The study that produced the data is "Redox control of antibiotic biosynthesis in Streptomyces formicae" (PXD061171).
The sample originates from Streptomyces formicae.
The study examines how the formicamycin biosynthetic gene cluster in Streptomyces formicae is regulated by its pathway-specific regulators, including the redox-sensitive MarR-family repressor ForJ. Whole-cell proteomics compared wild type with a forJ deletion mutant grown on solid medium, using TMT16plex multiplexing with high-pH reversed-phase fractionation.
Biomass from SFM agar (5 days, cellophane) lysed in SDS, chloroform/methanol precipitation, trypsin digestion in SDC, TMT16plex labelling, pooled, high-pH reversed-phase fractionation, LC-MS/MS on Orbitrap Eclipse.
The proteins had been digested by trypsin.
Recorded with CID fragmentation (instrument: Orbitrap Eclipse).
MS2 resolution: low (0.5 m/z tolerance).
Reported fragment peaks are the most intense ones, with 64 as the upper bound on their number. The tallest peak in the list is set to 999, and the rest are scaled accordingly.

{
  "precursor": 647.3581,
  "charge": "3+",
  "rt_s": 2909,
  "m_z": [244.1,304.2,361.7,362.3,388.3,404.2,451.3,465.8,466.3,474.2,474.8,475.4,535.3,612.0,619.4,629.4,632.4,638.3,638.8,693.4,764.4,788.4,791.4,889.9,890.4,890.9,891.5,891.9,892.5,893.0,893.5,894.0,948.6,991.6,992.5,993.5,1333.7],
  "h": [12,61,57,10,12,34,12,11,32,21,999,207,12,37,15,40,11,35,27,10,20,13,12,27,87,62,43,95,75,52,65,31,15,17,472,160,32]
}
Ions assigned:
- y1 +K[+304.2071], 451.3
- y2++ +R, 304.2
- y3++ +D, 361.7
- y5++ +PE, 474.8
- b2 +[+304.2071]-TE, 535.3
- b4 +SA, 693.4
- b5 +A, 764.4
- b7 +LD, 992.5
- b10 +PED, 1333.7
- b7 isotope, 993.5
Assignment: [+304.2071]-TESAALDPEDRK[+304.2071]
Estimated confidence: 99%
Alternatives: none close
Modifications: a TMTpro tag on the N-terminus and a TMTpro tag on K12; Monoisotopic mass: 1939.0508 Da; Precursor mass error: +0.9 ppm; Intensity explained: 63%; Backbone bonds with an ion: 7 of 11; Taxon: Streptomyces formicae; Measured neutral mass: 1939.052 Da